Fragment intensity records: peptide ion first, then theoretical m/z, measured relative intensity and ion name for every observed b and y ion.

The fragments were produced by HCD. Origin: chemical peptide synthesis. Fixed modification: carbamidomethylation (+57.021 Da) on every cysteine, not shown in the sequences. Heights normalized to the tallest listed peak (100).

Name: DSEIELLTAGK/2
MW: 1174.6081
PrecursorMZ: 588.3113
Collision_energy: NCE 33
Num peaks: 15
147.113 8 y1
203.066 24 b2
204.134 24 y2
275.171 34 y3
332.109 42 b3
376.219 63 y4
422.761 1 y8 2+
445.193 8 b4
489.303 41 y5
574.235 6 b5
602.387 44 y6
687.320 4 b6
731.430 100 y7
844.514 63 y8
973.556 18 y9

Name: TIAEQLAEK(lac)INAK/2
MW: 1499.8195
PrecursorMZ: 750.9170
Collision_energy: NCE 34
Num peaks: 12
147.113 5 y1
215.139 2 b2
218.150 2 y2
286.176 21 b3
415.219 49 b4
445.277 1 y4
543.277 1 b5
585.324 4 b10 2+
643.851 3 y11 2+
656.361 4 b6
1086.615 100 y9
1169.641 24 b10

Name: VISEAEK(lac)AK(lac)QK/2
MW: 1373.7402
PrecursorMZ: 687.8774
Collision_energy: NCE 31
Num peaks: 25
147.113 27 y1
213.160 68 b2
275.171 14 y2
300.192 11 b3
373.724 1 y5 2+
429.234 6 b4
438.245 2 y6 2+
473.764 6 y7 2+
475.287 29 y3
500.271 9 b5
538.285 4 y8 2+
546.325 38 y4
581.801 2 y9 2+
614.825 1 b10 2+
629.314 6 b6
638.343 1 y10 2+
746.441 24 y5
829.430 3 b7
875.483 28 y6
900.467 2 b8
946.520 38 y7
1075.563 15 y8
1162.595 100 y9
1228.642 1 b10
1275.679 1 y10

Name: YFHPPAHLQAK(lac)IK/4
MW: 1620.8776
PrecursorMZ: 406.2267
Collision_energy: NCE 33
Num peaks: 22
147.113 40 y1
224.603 3 b3 2+
260.197 29 y2
321.655 2 b5 2+
392.236 3 y10 3+
425.703 5 b7 2+
437.923 3 y11 3+
448.198 22 b3
455.279 33 y7 2+
460.313 20 y3
486.945 3 y12 3+
490.798 12 y8 2+
531.350 32 y4
539.324 44 y9 2+
546.275 2 b9 2+
587.851 100 y10 2+
659.409 26 y5
713.341 7 b6
772.493 33 y6
909.552 13 y7
980.589 10 y8
1077.641 17 y9

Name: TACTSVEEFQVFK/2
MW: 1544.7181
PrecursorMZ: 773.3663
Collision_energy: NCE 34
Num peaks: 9
147.113 100 y1
173.092 58 b2
294.181 50 y2
607.309 97 y10 2+
668.377 33 y5
926.462 50 y7
1025.530 26 y8
1112.562 34 y9
1213.610 56 y10

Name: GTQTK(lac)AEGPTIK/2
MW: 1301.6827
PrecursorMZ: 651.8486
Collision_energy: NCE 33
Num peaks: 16
147.113 33 y1
159.076 13 b2
260.197 10 y2
287.135 7 b3
361.245 3 y3
388.183 12 b4
458.261 4 y8 2+
458.297 18 y4
508.785 5 y9 2+
515.319 77 y5
588.299 5 b5
644.361 40 y6
715.398 100 y7
915.515 53 y8
1016.562 68 y9
1144.621 7 y10